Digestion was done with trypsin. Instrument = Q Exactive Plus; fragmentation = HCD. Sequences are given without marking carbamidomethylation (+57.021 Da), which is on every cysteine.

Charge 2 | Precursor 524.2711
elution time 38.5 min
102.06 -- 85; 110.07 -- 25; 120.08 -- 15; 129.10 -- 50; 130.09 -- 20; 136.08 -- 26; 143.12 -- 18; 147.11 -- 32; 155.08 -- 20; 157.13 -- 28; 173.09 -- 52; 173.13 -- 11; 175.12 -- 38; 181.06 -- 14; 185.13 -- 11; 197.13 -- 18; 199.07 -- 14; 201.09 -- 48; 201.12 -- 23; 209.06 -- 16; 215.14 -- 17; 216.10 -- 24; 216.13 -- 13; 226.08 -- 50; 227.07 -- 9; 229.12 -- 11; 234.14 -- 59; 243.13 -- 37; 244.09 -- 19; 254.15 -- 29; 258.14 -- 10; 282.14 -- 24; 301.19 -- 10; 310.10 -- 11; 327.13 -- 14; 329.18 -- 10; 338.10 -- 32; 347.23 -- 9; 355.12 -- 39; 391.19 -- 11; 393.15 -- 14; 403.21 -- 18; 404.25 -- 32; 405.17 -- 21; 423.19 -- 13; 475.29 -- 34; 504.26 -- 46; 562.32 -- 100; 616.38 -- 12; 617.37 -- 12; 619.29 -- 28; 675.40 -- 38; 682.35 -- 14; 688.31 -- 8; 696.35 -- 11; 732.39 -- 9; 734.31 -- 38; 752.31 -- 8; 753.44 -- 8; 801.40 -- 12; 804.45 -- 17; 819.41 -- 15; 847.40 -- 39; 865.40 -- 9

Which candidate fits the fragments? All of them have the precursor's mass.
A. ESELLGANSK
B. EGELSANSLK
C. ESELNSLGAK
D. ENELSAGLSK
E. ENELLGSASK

D fits best.

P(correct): 0.99
Identified fragments: 147.11 (y1); 234.14 (y2); 347.23 (y3); 404.25 (y4); 475.29 (y5); 562.32 (y6); 675.40 (y7); 804.45 (y8); 244.09 (b2); 129.10 (y1-H2O); 130.09 (y1-NH3); 216.13 (y2-H2O); 226.08 (b2-H2O); 227.07 (b2-NH3); 355.12 (b3-H2O); 102.06 (a1); 216.10 (a2); 258.14 (internal GLS); 329.18 (internal LSAG)
Likely interfering peptide: AELDDTPMR, charge 2, m/z 524.24; its peaks: 175.12 (y1); 201.09 (b2); 403.21 (y3); 504.26 (y4); 619.29 (y5); 734.31 (y6); 847.40 (y7)